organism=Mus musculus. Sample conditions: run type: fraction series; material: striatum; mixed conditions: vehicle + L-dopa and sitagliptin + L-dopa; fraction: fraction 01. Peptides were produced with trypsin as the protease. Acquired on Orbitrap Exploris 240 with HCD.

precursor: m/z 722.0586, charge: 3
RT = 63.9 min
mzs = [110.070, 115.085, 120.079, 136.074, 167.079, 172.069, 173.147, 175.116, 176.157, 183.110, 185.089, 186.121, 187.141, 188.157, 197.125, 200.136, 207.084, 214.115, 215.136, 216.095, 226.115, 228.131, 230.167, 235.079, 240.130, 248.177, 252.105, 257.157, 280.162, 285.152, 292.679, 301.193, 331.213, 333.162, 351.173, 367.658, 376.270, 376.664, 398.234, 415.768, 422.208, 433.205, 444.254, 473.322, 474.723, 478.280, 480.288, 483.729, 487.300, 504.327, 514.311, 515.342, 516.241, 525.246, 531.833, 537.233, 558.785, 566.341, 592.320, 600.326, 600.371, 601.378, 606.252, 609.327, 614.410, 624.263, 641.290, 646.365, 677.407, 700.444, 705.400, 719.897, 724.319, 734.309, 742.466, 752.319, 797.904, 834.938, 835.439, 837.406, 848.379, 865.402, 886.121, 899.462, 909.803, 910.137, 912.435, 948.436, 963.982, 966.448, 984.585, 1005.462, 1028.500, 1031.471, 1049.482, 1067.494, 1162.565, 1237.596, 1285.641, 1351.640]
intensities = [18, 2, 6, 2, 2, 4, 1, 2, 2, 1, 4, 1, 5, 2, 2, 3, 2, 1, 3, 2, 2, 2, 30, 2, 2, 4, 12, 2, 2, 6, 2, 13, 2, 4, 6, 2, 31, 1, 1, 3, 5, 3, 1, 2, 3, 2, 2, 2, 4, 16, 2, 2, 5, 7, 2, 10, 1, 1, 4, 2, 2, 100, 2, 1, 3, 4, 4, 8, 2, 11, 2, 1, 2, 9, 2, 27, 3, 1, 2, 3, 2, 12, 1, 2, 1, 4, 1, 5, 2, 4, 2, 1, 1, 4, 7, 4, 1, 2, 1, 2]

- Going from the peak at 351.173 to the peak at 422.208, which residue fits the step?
  Measured gap 71.035 versus residue mass 71.037: a match to alanine (A).

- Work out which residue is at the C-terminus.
  K = lysine.

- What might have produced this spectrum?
  HNVADSQITTIGNLVPQK[+229.1629] [99%]

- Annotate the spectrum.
  immonium H at 110.070 | GN internal at 172.069 | NV-CO internal at 186.121 | IT-CO internal at 187.141 | VP internal at 197.125 | NL-CO internal at 200.136 | NV internal at 214.115 | IT internal at 215.136 | SQ internal at 216.095 | PQ internal at 226.115 | NL internal at 228.131 | cleaved tag at 230.167 | b2-NH3 at 235.079 | b2 at 252.105 | NVA internal at 285.152 | y3-NH3^2 at 292.679 | y3^2 at 301.193 | b3-H2O at 333.162 | b3 at 351.173 | b7-H2O^2 at 367.658 | y1 at 376.270 | b7^2 at 376.664 | IGNL internal at 398.234 | b4 at 422.208 | b8^2 at 433.205 | b9-H2O^2 at 474.723 | b9^2 at 483.729 | y2-NH3 at 487.300 | y2 at 504.327 | b10-H2O^2 at 525.246 | b5 at 537.233 | y3 at 601.378 | b6-H2O at 606.252 | b6 at 624.263 | y4 at 700.444 | b7-H2O at 734.309 | b7 at 752.319 | a8 at 837.406 | b8-NH3 at 848.379 | b8 at 865.402 | b9-H2O at 948.436 | b9 at 966.448 | y7 at 984.585 | b10-H2O at 1049.482 | b10 at 1067.494 | b11-H2O at 1162.565 | b12 at 1237.596 | b13 at 1351.640

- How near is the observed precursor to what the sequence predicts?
  Theory gives m/z 722.0690; the error is then -14.4 ppm.